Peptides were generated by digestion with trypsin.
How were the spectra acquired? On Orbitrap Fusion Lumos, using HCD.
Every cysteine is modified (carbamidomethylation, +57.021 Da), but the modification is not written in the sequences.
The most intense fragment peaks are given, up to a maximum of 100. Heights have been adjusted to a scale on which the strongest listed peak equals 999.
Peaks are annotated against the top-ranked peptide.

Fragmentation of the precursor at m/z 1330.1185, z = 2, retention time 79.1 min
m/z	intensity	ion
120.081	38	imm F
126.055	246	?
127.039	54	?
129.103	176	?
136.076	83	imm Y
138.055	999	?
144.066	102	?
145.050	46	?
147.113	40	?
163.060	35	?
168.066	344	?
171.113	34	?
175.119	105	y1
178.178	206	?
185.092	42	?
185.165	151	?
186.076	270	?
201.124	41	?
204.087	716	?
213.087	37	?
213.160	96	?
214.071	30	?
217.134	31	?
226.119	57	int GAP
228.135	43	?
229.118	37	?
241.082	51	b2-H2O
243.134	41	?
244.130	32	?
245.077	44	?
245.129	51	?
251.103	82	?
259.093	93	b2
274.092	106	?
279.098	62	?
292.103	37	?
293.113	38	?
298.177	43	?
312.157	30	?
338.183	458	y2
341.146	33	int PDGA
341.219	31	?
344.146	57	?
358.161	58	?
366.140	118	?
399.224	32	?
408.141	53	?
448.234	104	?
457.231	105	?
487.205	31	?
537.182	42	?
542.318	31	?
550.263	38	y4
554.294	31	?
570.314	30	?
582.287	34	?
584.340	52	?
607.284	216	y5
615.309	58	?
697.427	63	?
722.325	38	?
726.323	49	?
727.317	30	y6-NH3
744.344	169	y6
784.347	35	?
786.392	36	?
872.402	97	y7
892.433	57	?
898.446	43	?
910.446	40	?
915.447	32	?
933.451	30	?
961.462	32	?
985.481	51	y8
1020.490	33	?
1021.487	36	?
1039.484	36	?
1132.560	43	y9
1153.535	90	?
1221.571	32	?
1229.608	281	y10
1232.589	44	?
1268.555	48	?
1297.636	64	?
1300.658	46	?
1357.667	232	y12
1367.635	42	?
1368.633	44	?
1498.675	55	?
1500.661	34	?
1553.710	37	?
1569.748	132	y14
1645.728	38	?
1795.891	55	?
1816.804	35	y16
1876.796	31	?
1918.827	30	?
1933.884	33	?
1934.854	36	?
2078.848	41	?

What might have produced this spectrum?
EEQKNLTSCPDGAPFIQHGPDYR (prob. 99%)

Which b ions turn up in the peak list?
b2.

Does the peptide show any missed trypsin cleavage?
No cut occurred after K4, so the count is 1.